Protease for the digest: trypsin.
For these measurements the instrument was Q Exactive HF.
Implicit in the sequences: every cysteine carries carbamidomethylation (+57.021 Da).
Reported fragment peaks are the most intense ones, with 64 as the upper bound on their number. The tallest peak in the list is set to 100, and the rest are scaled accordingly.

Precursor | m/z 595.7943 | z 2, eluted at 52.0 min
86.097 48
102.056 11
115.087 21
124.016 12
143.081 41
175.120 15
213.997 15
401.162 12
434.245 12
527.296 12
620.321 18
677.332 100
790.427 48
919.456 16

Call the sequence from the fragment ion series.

Charge 2+ and m/z 595.7943 put the neutral mass of the precursor at 1189.574 Da.

The y ions, taken from the C-terminus, build up from water plus a proton (19.018):
y1 175.120: +156.102 = R
y(n) 620.321: +445.201 = a stretch of undetermined residues
y(n) 677.332: +57.011 = G
y(n) 790.427: +113.095 = L/I
y(n) 919.456: +129.029 = E
MH+ exceeds the last y ion by 271.13, corresponding to a gap that fits D + R (order open)

b fragments, read from the N-terminus, starting with one proton (1.007):
b2 143.081: +142.074 = tentatively A + A
b4 401.162: +258.081 = tentatively E + E

Across the two ladders, b 143.081 to the complement of y 919.456: 129.05 = E

Reading, N- to C-terminus: <gap 142.074>EELG<gap 445.201>R (unresolved stretches are given as masses). L stands for leucine or isoleucine, which have the same mass.

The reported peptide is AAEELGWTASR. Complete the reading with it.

142.074 = AA (calculated 142.074)
445.201 = WTAS (calculated 445.196)
Its calculated mass is 1189.573 Da, and the precursor gives 1189.574.

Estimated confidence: 0.99
Assigned peaks:
y6: 677.332
y7: 790.427
L/I immonium: 86.097
b2: 143.081
a2: 115.087
y5: 620.321
y8: 919.456
y1: 175.120
b4: 401.162
E immonium: 102.056